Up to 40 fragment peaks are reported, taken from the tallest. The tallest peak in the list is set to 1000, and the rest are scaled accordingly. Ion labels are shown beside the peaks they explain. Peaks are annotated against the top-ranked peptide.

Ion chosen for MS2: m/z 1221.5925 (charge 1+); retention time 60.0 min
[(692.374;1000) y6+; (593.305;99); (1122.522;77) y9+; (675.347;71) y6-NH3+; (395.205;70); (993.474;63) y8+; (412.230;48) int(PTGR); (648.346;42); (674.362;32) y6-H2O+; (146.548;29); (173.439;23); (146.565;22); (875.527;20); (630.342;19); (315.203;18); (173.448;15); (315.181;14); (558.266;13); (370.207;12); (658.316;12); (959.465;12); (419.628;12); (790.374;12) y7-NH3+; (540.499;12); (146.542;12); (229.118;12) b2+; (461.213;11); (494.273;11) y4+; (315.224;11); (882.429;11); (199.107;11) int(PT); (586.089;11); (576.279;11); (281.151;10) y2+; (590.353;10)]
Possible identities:
  VEWDPTGRYV, 99%
Modified residues: none
Elemental formula: C56H80N14O17
Precursor error: +2.2 ppm
Intensity explained: 72%
Observed mass: 1220.585 Da

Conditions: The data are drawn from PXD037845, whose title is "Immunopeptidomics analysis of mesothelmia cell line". Sampled organism(s): Homo sapiens. These are peptides measured without any protease digest. Instrument = Orbitrap Fusion.